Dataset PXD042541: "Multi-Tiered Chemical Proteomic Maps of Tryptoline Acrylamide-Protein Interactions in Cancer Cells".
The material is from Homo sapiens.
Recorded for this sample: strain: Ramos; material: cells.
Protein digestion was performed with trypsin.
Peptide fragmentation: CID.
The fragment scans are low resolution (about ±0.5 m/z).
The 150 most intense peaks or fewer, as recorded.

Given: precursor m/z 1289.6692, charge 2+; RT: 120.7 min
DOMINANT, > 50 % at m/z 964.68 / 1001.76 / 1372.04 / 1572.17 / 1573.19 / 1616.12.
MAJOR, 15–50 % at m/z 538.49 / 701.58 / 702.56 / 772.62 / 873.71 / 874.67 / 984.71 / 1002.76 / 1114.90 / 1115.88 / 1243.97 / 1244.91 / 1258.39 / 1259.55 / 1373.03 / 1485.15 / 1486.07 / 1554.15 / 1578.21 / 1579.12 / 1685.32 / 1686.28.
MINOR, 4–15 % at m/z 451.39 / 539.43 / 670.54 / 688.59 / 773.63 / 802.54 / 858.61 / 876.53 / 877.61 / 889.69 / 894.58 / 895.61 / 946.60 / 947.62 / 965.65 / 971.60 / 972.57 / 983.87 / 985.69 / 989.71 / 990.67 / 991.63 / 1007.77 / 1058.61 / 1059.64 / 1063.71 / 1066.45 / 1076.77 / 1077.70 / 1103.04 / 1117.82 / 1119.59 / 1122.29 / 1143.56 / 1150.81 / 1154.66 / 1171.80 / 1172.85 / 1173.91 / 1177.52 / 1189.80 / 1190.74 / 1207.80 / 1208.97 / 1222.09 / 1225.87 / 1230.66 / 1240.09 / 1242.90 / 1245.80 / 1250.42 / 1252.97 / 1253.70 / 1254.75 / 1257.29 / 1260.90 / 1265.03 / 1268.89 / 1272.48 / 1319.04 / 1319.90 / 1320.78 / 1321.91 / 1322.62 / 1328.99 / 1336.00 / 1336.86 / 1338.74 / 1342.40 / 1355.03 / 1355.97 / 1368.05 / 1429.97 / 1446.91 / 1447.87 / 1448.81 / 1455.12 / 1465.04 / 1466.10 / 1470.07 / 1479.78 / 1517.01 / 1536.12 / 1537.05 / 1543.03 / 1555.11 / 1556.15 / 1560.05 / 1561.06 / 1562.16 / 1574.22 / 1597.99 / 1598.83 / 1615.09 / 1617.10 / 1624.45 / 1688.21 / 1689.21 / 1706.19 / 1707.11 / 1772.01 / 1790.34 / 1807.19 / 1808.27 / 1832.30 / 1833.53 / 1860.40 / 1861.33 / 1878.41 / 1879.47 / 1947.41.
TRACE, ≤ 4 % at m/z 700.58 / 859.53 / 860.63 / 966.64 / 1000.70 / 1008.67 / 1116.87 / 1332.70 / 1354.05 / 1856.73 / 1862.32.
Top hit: TEDLSSNFLSLQEIQTAYSK[TMTpro] (99%)
Mods: a TMTpro tag on K20
Molecular formula: C107[13C]7H181N25[15N]2O40
Monoisotopic mass: 2577.3135 Da
Precursor error: +4.0 ppm
Explained intensity: 55%
Bonds covered: 13 of 19
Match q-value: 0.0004
Protein match: Myotubularin-related protein 12 (MTMR12, Q9C0I1)
Observed mass: 2577.324 Da
Interpreted peaks:
y11: 1572.17
y11 M+1: 1573.19
y6: 1001.76
y9: 1372.04
y8: 1243.97
y5: 873.71
y9 M+1: 1373.03
y3: 701.58
y7: 1114.90
y2: 538.49
y6 M+1: 1002.76
y8 M+1: 1244.91
y7 M+1: 1115.88
y10 M+1: 1486.07
y10: 1485.15
y6-NH3: 984.71
y4: 772.62
y5 M+1: 874.67
b14 M+1: 1579.12
b14: 1578.21
y12: 1685.32
y3 M+1: 702.56
y9-NH3: 1355.03
b9: 1007.77
b14-NH3: 1561.06
b10-NH3: 1077.70
b13-NH3: 1447.87
y1: 451.39
b12: 1336.00
b11-NH3: 1190.74
b13: 1465.04
b9-H2O: 989.71
b10-H2O: 1076.77
b13 M+1: 1466.10
b11-H2O: 1189.80
b8: 894.58
b14-H2O: 1560.05
y4 M+1: 773.63
b11: 1207.80
y6-NH3 M+1: 985.69
y13: 1832.30
y6-H2O: 983.87
b12 M+1: 1336.86
b8-NH3: 877.61
b13-H2O: 1446.91
y8-H2O: 1225.87
b14-NH3 M+1: 1562.16
b16: 1807.19
y2 M+1: 539.43
b15: 1706.19
b15 M+1: 1707.11
b13-NH3 M+1: 1448.81
b8-H2O: 876.53
y9-NH3 M+1: 1355.97
y9-H2O: 1354.05
b9 M+1: 1008.67